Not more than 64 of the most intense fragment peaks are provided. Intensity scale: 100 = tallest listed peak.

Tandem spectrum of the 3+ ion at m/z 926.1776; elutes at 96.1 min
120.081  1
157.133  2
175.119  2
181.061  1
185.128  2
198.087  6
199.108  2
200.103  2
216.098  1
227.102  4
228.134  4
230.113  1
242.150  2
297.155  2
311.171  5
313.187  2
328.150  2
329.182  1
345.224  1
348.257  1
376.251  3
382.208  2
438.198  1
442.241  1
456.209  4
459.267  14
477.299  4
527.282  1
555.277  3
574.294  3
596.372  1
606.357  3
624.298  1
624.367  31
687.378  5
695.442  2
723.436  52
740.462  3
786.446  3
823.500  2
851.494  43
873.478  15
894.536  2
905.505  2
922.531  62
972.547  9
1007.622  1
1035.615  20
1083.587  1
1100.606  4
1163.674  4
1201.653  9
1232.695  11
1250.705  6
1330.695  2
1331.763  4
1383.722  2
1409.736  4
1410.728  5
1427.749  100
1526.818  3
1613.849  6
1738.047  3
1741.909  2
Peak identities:
| m/z | ion |
|---|---|
| 175.12 | y1 |
| 345.22 | y3 |
| 459.27 | y4 |
| 574.29 | y5 |
| 687.38 | y6 |
| 786.45 | y7 |
| 873.48 | y8 |
| 972.55 | y9 |
| 1100.61 | y10 |
| 1201.65 | y11 |
| 1330.70 | y12 |
| 1427.75 | y13 |
| 1526.82 | y14 |
| 1613.85 | y15 |
| 1741.91 | y16 |
| 376.25 | b1 |
| 477.30 | b2 |
| 624.37 | b3 |
| 723.44 | b4 |
| 851.49 | b5 |
| 922.53 | b6 |
| 1035.62 | b7 |
| 1163.67 | b8 |
| 1250.71 | b9 |
| 442.24 | y4-NH3 |
| 1083.59 | y10-NH3 |
| 1409.74 | y13-H2O |
| 1410.73 | y13-NH3 |
| 606.36 | b3-H2O |
| 905.51 | b6-NH3 |
| 1232.70 | b9-H2O |
| 1331.76 | b10-H2O |
| 348.26 | a1 |
| 596.37 | a3 |
| 695.44 | a4 |
| 823.50 | a5 |
| 894.54 | a6 |
| 1007.62 | a7 |
| 157.13 | internal AL-CO |
| 185.13 | internal AL |
| 198.09 | internal QS-H2O |
| 199.11 | internal PE-CO |
| 200.10 | internal QA |
| 216.10 | internal QS |
| 227.10 | internal PE |
| 228.13 | internal VQ |
| 230.11 | internal TQ |
| 242.15 | internal LQ |
| 311.17 | internal LQS-H2O |
| 313.19 | internal QAL |
| 328.15 | internal PET |
| 329.18 | internal LQS |
| 456.21 | internal PETQ |
| 555.28 | internal PETQV |
| 120.08 | immonium F |
Candidate peptides:
* [TMTpro]-ATFVQALQSVPETQVSVLDNGLR	near certain, 99%
Modifications: a TMTpro tag on the N-terminus | Elemental formula: C116[13C]7H203N31[15N]2O39 | Calculated mass: 2775.5091 Da | Precursor mass error: +0.7 ppm | From protein: Cytochrome b-c1 complex subunit 1, mitochondrial (Uqcrc1, Q68FY0) | Precursor neutral mass: 2775.511 Da | Residues the ladder does not order: G21-L22

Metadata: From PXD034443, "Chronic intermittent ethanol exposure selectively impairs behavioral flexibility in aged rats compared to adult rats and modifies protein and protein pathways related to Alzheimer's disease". The sample was sourced from Rattus norvegicus. Sample conditions: material: hippocampus; time: aged (70 weeks old at start); tmt mix: ethanol gavage and water gavage rats; fraction: 9. The enzyme used for digestion was trypsin. Instrument | Q Exactive HF.